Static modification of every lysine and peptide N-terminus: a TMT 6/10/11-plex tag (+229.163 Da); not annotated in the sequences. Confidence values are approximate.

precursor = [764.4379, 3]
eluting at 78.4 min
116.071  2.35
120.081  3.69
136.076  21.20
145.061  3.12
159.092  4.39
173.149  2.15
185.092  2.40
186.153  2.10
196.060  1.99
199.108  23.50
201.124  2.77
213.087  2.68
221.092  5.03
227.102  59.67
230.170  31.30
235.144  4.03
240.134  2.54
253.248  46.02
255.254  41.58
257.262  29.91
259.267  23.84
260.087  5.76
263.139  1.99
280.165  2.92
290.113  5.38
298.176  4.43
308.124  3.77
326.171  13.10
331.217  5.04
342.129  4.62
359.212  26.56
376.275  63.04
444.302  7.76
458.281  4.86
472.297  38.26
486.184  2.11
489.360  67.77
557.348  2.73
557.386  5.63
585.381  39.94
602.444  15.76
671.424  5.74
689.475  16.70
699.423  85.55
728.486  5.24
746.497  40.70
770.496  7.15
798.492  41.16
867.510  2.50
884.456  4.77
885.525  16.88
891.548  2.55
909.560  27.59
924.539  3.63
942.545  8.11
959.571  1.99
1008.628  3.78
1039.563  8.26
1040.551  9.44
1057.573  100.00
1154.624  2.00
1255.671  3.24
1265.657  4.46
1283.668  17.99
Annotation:
y(1) +K: 376.275
y(2) +L: 489.360
y(3) +L: 602.444
y(4) +S: 689.475
y(5) +G: 746.497
y(6) +Y: 909.560
y(7) +V: 1008.628
b(1) +E: 359.212
b(2) +L: 472.297
b(3) +L: 585.381
b(4) +N: 699.423
b(5) +V: 798.492
b(6) +S: 885.525
b(7) +G: 942.545
b(8) +D: 1057.573
b(9) +P: 1154.624
b(10) +E: 1283.668
y(5)-H2O: 728.486
y(6)-H2O: 891.548
b(6)-H2O: 867.510
b(7)-H2O: 924.539
b(8)-H2O: 1039.563
b(8)-NH3: 1040.551
b(10)-H2O: 1265.657
a(1): 331.217
a(2): 444.302
a(3): 557.386
a(4): 671.424
a(5): 770.496
a(10): 1255.671
SG internal: 145.061
DP-CO internal: 185.092
PE-CO internal: 199.108
SL internal: 201.124
DP internal: 213.087
YG internal: 221.092
PE internal: 227.102
VY-CO internal: 235.144
SGD internal: 260.087
VY internal: 263.139
YGS-H2O internal: 290.113
YGS internal: 308.124
PEV internal: 326.171
DPE internal: 342.129
Imm-Y: 136.076
tag ion: 230.170
Top hit: ELLNVSGDPEVYGSLLK (secure, 99%)
Mass error: +4.0 ppm
Bond coverage: 16 of 16
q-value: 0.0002
Protein: V-type proton ATPase subunit E1 (KIW84_025396, A0A9D5B8X4)
Organism: Pisum sativum
Observed mass: 2290.292 Da
Residues whose order the peaks leave open: none

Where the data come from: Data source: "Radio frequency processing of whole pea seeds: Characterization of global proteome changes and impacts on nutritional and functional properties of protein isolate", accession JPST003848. Taxonomy: Lathyrus oleraceus subsp. oleraceus. Experimental condition: material: seed protein isolate. Protein digestion was performed with trypsin. Mass spectrometer: Q Exactive.